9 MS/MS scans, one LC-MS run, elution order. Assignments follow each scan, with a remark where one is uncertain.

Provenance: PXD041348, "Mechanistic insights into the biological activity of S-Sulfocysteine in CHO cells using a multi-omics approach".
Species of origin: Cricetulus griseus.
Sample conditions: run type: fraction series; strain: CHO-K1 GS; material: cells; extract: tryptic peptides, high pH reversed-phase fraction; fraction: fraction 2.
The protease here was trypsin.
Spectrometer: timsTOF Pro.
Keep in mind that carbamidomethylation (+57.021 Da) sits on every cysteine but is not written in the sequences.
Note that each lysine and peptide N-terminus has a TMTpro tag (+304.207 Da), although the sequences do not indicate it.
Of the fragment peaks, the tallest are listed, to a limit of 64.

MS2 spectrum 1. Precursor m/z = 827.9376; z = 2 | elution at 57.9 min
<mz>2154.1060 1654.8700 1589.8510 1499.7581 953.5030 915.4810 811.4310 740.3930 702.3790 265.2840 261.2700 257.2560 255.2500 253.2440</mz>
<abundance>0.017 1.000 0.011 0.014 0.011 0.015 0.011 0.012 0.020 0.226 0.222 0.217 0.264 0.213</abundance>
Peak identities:
ion	m/z
b5	702.3790
y3	740.3930
y4	811.4310
b8	915.4810
y6	953.5030
precursor	1654.8700
Assignment: GPAGDAAACEK
Conf.: 90%
Competing matches: n/a
PTMs: only the fixed ones | Precursor error: -2.1 ppm | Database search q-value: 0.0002

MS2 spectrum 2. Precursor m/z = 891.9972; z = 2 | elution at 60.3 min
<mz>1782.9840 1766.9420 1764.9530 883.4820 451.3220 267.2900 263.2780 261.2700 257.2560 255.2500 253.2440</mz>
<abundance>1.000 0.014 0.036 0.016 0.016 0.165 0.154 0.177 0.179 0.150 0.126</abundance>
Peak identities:
ion	m/z
y1	451.3220
precursor-NH3 2+	883.4820
precursor	1782.9840
Assignment: NGETQEQLQK
Conf.: 60%
Competing matches: n/a

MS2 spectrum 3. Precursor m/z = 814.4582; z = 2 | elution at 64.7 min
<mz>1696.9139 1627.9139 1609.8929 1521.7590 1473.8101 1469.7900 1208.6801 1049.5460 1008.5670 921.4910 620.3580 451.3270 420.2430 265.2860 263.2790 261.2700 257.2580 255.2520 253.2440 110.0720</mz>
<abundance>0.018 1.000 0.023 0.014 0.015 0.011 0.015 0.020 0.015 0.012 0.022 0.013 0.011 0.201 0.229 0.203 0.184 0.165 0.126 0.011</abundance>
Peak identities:
ion	m/z
b1	420.2430
y1	451.3270
b3	620.3580
b6	921.4910
y6	1008.5670
b7	1049.5460
y8	1208.6801
precursor	1627.9139
Assignment: DSLTAEQQK
Conf.: 90%
Competing matches: n/a
PTMs: only the fixed ones | Precursor error: -3.4 ppm | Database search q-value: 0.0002

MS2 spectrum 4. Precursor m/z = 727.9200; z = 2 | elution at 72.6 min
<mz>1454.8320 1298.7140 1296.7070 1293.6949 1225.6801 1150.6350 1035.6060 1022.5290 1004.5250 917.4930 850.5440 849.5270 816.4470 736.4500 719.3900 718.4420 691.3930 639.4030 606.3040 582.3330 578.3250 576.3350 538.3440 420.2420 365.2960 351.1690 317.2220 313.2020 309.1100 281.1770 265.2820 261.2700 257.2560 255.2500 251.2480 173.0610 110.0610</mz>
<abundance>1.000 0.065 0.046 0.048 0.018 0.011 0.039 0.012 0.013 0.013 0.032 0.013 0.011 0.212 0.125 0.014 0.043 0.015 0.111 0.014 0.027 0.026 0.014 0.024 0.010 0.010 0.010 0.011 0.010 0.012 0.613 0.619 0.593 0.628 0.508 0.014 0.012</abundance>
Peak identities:
ion	m/z
b1	420.2420
y2	538.3440
b3	606.3040
y3	639.4030
a4	691.3930
y4-H2O	718.4420
b4	719.3900
y4	736.4500
b5	816.4470
y5	849.5270
b6	917.4930
b7	1004.5250
y7	1035.6060
precursor	1454.8320
Assignment: DGELPTSK
Conf.: 90%
Competing matches: n/a
PTMs: only the fixed ones | Precursor error: -1.3 ppm | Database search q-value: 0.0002

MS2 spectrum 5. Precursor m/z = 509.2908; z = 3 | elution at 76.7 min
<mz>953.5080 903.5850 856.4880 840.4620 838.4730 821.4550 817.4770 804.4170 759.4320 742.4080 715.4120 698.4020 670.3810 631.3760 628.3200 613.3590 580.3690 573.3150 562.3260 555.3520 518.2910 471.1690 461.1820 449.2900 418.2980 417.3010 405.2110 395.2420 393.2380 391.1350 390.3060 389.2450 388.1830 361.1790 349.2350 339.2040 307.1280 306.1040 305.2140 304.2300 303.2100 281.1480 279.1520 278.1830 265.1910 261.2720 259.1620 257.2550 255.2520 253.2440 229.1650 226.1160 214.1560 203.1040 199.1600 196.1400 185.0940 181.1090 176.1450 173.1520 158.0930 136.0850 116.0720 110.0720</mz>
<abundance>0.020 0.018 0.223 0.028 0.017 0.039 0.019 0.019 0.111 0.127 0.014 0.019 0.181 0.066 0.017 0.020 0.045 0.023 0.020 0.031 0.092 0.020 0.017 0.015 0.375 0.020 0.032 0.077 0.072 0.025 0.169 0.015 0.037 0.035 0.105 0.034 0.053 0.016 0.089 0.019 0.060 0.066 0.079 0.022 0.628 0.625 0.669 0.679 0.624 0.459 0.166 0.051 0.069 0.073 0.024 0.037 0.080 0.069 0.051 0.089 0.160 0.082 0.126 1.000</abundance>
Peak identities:
ion	m/z
H immonium	110.0720
y1-NH3	158.0930
b2 2+	278.1830
tag ion	305.2140
internal-PQL	339.2040
y3-NH3	388.1830
a1	390.3060
y3	405.2110
b1	418.2980
y4	518.2910
b2	555.3520
y5-H2O	613.3590
y5	631.3760
b3	670.3810
y6-NH3	742.4080
y6	759.4320
y7-H2O	838.4730
y7	856.4880
y8-H2O	953.5080
Assignment: IHDPQLLTER
Conf.: 99%
Competing matches: n/a
PTMs: only the fixed ones | Precursor error: -5.2 ppm | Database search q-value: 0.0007

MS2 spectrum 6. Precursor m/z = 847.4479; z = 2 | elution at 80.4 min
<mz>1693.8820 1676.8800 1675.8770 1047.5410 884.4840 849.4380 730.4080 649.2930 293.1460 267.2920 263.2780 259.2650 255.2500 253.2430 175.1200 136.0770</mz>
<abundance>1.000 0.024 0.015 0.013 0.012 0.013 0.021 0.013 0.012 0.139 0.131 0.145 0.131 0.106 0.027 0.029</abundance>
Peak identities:
ion	m/z
y1	175.1200
precursor	1693.8820
Assignment: DGQCSLVVEQVR
Conf.: 60%
Competing matches: n/a

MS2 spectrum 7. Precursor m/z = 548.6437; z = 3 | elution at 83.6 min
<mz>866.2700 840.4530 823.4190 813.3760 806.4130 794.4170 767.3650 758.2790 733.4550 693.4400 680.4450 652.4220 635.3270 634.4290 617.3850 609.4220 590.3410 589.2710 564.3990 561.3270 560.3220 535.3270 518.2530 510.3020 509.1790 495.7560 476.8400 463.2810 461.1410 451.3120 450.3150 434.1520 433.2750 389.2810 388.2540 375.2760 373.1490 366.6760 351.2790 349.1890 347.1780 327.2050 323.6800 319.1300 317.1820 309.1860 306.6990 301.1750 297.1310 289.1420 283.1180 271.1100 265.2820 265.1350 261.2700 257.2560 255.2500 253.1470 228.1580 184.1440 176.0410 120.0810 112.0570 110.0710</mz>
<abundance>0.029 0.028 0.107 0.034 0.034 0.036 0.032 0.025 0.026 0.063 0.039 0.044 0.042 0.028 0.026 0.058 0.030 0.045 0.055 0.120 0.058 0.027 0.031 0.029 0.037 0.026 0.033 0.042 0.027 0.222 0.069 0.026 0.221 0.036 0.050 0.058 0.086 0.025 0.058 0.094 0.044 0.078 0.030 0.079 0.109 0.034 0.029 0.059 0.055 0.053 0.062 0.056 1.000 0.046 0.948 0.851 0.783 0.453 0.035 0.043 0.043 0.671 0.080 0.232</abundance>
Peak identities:
ion	m/z
F immonium	120.0810
y1	451.3120
b2	561.3270
y2	564.3990
y3	693.4400
b4	823.4190
Assignment: QQFDQEIK
Conf.: 99%
Competing matches: n/a
PTMs: only the fixed ones | Precursor error: -5.0 ppm | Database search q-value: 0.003

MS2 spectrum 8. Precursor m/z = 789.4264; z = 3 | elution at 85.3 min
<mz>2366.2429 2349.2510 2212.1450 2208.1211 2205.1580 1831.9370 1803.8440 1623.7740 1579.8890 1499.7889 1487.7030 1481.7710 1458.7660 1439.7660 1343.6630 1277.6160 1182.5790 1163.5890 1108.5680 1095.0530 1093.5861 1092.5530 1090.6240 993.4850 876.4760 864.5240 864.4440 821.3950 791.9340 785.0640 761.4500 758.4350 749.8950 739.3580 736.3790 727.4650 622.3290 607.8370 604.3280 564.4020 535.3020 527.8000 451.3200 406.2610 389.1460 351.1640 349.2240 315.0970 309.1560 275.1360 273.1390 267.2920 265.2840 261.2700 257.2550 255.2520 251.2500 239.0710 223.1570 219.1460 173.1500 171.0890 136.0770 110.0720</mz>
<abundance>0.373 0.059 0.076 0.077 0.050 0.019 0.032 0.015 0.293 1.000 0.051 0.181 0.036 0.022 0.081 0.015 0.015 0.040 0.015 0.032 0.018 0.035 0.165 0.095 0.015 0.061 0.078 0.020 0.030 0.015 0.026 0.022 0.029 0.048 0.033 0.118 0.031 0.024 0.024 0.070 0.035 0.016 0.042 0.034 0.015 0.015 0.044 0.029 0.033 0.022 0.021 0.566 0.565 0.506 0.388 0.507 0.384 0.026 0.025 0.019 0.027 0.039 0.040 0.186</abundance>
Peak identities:
ion	m/z
H immonium	110.0720
Y immonium	136.0770
b1	406.2610
y1	451.3200
b2	535.3020
y2	564.4020
b3-H2O	604.3280
b3	622.3290
y3	727.4650
b4	736.3790
b5	864.4440
y4	864.5240
y6	1090.6240
y13	1831.9370
precursor	2366.2429
Assignment: TESNQQVANPEHYIK
Conf.: 90%
Competing matches: n/a
PTMs: only the fixed ones | Precursor error: +2.1 ppm | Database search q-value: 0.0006

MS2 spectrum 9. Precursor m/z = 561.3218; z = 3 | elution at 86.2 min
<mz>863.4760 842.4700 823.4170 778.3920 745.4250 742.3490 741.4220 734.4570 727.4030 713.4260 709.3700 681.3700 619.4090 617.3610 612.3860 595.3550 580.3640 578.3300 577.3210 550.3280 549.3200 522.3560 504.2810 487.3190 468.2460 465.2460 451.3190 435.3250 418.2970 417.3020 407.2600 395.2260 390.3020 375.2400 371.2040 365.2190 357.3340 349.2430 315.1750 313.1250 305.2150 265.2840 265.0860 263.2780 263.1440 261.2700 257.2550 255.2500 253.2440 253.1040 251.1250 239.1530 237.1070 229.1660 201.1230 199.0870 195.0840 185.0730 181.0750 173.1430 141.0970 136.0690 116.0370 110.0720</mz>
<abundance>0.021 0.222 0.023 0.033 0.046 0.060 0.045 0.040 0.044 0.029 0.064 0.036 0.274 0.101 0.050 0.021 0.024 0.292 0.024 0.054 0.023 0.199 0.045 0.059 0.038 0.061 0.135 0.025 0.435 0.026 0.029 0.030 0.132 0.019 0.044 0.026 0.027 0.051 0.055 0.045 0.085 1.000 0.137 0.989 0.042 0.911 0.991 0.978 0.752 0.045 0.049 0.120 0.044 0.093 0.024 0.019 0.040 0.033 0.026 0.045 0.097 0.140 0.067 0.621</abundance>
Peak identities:
ion	m/z
H immonium	110.0720
tag ion	305.2150
y3	375.2400
a1	390.3020
b1	418.2970
y4	504.2810
b3	612.3860
y5	617.3610
a4	713.4260
y6-H2O	727.4030
b4	741.4220
y6	745.4250
y7	842.4700
Assignment: LHGEVPQIEVTR
Conf.: 99%
Competing matches: n/a
PTMs: only the fixed ones | Precursor error: -2.8 ppm | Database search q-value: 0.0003